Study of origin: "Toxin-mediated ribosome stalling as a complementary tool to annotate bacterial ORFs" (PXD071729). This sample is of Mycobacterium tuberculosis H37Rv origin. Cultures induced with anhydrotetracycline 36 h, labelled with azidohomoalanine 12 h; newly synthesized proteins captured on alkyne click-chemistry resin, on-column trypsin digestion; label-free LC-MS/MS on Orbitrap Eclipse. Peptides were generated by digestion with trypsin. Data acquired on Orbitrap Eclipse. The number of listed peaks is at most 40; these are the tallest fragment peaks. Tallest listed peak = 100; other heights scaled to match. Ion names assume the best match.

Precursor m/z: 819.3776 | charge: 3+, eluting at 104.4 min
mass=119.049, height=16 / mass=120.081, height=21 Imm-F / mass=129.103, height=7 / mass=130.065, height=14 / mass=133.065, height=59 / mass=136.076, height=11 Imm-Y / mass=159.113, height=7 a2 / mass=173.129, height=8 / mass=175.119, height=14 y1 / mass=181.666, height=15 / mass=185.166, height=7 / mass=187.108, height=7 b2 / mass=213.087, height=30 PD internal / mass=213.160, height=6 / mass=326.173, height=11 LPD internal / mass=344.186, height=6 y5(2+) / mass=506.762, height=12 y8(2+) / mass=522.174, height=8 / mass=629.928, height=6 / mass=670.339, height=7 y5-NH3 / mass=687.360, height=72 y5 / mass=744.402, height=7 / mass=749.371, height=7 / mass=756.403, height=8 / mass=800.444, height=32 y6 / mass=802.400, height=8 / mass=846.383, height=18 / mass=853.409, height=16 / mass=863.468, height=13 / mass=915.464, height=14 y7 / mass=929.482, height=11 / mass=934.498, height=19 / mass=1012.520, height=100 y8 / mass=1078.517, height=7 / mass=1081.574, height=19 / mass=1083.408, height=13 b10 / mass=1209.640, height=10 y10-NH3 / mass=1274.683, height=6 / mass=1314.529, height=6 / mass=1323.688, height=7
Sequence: SVGC(cam)SAYENDFTLPDIPTQWR - 90%
Modified residues: carbamidomethylation on C4
Elemental formula: C108H158N28O36S
Precursor mass error: -0.2 ppm
Matched intensity: 55%
Bond coverage: 7 of 20
Neutral mass: 2455.111 Da